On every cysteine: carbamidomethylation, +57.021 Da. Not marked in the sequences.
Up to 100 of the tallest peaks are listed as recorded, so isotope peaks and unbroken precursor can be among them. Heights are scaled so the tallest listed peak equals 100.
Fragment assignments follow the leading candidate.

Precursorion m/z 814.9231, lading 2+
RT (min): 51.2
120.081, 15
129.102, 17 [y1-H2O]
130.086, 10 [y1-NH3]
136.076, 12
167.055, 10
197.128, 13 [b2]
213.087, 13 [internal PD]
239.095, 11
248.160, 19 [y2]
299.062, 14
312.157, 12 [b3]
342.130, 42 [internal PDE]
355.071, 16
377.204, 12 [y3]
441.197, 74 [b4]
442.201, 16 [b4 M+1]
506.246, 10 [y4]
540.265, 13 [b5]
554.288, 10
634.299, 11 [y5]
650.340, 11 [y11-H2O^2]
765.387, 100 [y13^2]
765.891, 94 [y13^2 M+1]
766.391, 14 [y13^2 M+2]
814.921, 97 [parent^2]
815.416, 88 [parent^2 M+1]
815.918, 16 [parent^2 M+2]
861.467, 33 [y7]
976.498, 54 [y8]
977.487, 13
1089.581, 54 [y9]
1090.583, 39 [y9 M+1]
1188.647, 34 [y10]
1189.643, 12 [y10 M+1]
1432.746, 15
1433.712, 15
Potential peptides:
1. VPDEVIDKVQEETK | 99%
Mods: none; Chemical formula: C70H117N17O27; Monoisotopic mass: 1627.8305 Da; Error: +0.7 ppm; Bonds covered: 11 of 13; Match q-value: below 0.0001; Protein match: U6 snRNA-associated Sm-like protein LSm4 (LSM4, A0A3Q7I5R7); Residues: 77-90; Neutral mass: 1627.832 Da; Residues whose order the peaks leave open: K8-V9, T13-K14

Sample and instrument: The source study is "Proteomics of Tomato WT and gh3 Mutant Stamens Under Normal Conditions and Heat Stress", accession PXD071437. Sample organism: Solanum lycopersicum. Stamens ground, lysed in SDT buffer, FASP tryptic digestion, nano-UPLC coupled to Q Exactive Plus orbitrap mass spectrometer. Conditions of this sample: strain: Micro-Tom; material: stamens from 10 mm floral buds. The protease here was trypsin.